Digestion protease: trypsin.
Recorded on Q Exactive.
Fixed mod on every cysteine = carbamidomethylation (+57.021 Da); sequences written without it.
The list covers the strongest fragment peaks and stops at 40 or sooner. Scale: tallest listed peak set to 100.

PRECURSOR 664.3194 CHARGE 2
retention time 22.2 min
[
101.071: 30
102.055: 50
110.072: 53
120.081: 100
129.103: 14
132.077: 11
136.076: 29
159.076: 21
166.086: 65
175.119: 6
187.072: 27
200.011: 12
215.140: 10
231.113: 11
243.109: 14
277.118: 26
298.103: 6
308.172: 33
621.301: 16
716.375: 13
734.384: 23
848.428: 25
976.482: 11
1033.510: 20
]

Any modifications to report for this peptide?
Negative.

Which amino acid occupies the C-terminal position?
Phenylalanine (F).

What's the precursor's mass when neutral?
First m/z − 1.00728, then × 2: 1326.624 Da.

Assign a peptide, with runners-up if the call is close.
LGHPDTLNQGEF
Certainty: 99%

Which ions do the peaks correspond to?
166.086 is y1, 308.172 is b3, 621.301 is b6, 734.384 is b7, 848.428 is b8, 976.482 is b9, 1033.510 is b10, 277.118 is y2-H2O, 716.375 is b7-H2O, 159.076 is internal-GE-CO, 187.072 is internal-GE, 215.140 is internal-TL, 243.109 is internal-NQ, 101.071 is Q immonium, 102.055 is E immonium, 110.072 is H immonium, 120.081 is F immonium

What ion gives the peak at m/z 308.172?
The peak at m/z 308.172 belongs to b3, i.e. the first 3 residues (LGH), charge 1+.